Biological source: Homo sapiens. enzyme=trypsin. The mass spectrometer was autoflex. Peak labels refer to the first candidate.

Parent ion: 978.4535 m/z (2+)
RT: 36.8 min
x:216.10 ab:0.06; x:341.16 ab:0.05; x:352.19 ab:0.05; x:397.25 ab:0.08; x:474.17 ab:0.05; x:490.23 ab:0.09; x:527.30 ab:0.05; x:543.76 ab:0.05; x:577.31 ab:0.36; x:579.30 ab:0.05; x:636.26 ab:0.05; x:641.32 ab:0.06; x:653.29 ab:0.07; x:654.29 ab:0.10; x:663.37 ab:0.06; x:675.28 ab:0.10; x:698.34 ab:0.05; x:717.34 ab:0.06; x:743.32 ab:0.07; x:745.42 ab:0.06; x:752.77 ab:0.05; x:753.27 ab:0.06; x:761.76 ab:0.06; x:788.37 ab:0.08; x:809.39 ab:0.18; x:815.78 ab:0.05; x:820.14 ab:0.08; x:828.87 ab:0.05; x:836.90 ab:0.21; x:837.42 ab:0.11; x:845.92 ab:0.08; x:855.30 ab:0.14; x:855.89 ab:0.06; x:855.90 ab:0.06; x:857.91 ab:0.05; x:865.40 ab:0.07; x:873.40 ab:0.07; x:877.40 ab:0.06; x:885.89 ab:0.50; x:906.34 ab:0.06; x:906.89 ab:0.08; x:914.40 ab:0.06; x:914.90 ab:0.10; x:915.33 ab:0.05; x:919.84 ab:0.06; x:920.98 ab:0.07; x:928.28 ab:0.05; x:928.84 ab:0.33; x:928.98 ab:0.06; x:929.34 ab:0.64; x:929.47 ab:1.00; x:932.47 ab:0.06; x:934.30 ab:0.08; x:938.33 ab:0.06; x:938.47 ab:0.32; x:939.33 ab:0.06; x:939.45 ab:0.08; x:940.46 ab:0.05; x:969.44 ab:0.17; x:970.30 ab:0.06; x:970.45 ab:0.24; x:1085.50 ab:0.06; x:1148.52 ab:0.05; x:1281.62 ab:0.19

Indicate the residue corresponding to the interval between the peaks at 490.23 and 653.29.
The gap is 163.06, which matches tyrosine (Y), residue mass 163.06.

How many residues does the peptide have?
Residues: 17.

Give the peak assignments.
| m/z | ion |
|---|---|
| 490.23 | y4+ |
| 653.29 | y5+ |
| 809.39 | y7+ |
| 1085.50 | y9+ |
| 1281.62 | y11+ |
| 641.32 | y11++ |
| 885.89 | y15++ |
| 914.40 | y16++ |
| 675.28 | b6+ |
| 636.26 | y5-NH3+ |
| 788.37 | y14-H3PO4++ |
| 828.87 | y14-NH3++ |
| 836.90 | y15-H3PO4++ |
| 865.40 | y16-H3PO4++ |
| 577.31 | b6-H3PO4+ |
| 929.47 | precursor-H3PO4++ |
| 969.44 | precursor-H2O++ |
| 914.90 | y16++ M+1 |

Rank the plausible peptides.
1) KGPPQS[+79.9663]PVFEGVYNNSR | secure, 99%

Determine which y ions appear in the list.
y4, y5, y7, y9, y11, y15 and y16.

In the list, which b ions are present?
b6.

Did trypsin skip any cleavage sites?
Missed cleavages: 1; C-terminal to K1.